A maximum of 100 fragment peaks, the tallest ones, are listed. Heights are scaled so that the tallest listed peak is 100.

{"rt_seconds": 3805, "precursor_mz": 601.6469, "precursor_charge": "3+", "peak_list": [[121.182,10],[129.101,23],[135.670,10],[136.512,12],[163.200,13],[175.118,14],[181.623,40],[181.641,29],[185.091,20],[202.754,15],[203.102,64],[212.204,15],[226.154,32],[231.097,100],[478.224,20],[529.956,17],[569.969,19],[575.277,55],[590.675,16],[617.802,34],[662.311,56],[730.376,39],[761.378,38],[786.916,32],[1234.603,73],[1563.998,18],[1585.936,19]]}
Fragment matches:
175.12 y1
185.09 internal-SP
203.10 a2
226.15 internal-PK
231.10 b2
478.22 y4
575.28 y5
617.80 y11++
662.31 y6
730.38 y13++
761.38 y7
786.92 y14++
1234.60 y11
Plausible peptides:
  TELPKPQFTVSPSTDR 0.99
PTMs: none
Formula: C79H127N21O27
Monoisotopic mass: 1801.9210 Da
Bonds covered: 8 of 15
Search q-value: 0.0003
Measured neutral mass: 1801.919 Da

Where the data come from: The sample was prepared from Arabidopsis thaliana. Sample conditions: genotype: DCS2 overexpression (YFP tag); treatment: immunoprecipitation bait DCS2 (YFP tag). The protease here was trypsin. Data were collected with HCD fragmentation on Orbitrap Fusion.